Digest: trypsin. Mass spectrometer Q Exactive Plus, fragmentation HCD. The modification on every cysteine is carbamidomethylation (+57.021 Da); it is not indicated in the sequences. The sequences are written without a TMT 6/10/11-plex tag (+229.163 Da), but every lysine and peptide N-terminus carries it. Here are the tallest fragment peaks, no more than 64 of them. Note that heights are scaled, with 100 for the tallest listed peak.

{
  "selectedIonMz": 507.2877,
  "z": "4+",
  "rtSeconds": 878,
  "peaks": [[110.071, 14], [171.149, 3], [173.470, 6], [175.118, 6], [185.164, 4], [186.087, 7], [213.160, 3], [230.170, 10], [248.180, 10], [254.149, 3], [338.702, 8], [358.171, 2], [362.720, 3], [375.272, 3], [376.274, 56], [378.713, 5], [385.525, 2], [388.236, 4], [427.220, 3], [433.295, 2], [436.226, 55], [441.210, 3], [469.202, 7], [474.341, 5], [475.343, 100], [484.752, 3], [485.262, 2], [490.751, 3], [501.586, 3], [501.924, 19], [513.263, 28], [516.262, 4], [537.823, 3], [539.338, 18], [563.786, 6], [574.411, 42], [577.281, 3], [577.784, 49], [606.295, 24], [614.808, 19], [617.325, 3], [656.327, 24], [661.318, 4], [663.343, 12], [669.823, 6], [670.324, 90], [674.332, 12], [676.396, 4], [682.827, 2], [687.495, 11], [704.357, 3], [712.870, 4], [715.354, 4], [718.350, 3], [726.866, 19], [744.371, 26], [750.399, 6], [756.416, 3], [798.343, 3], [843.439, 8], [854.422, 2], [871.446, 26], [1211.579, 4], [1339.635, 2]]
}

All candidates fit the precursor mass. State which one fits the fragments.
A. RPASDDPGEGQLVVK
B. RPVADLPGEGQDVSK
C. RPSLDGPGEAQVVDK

Best fit: A

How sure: 0.99
Annotated peaks: {"y2": 475.343, "b11^2": 670.324, "y1": 376.274, "b6^2": 436.226, "b9^2": 577.784, "y3": 574.411, "b8^2": 513.263, "b6": 871.446, "b10^2": 606.295, "b12^2": 726.866, "y4": 687.495, "tag ion": 230.170, "internal GQ": 186.087, "internal PGEGQ": 469.202, "b5^2": 378.713, "b10": 1211.579, "b11-H2O^2": 661.318, "internal LV-CO": 185.164, "b7^2": 484.752, "b5": 756.416, "internal LV": 213.160, "b12-NH3^2": 718.350, "b6-H2O^2": 427.220, "b6-NH3": 854.422, "b11": 1339.635}
Likely co-fragmented peptide: GDNIDVHYK (3+), giving b3 516.262, y2 539.338, y3 676.396, b5 744.371, b6 843.439